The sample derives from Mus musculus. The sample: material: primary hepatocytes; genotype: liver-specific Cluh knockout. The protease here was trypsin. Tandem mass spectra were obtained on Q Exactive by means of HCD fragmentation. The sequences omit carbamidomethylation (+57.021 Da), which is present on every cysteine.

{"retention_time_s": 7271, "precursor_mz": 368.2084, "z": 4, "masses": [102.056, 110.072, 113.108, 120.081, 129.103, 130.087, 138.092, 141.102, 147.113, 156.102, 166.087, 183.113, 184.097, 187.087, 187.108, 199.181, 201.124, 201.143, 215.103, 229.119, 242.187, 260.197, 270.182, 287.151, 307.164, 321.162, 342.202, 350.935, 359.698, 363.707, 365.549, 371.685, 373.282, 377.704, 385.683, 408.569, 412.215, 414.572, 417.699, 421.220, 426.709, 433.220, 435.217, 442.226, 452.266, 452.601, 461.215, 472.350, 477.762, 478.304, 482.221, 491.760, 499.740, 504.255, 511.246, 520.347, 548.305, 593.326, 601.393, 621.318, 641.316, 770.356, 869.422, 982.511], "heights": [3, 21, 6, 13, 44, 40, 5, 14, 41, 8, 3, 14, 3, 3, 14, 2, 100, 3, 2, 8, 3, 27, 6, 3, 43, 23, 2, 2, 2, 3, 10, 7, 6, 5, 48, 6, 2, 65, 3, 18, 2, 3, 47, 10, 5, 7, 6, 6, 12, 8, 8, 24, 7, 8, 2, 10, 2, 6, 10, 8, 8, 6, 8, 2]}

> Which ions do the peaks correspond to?
a2 (201.12) | y10+++ (414.57) | b7++ (435.22) | y1-H2O (129.10) | y1 (147.11) | y1-NH3 (130.09) | y2 (260.20) | immonium H (110.07) | immonium F (120.08) | y9+++ (365.55) | y5 (601.39) | b7 (869.42) | internal FREA (504.26) | b2 (229.12) | y11+++ isotope (452.60) | b8++ (499.74) | y4 (472.35) | y3 (373.28) | y11+++ (452.27) | y2-H2O (242.19) | internal FRE (433.22) | immonium E (102.06) | p-H2O++++ (363.71) | internal EVI (342.20)

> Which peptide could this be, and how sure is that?
DLFREAHEVILK, 99%

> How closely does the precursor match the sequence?
We calculate m/z 368.2082, so the error is +0.5 ppm.

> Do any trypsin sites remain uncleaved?
1 found, after R4.

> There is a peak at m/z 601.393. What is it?
Ion y5 is the peak at m/z 601.393: the last 5 residues (EVILK), charge 1+.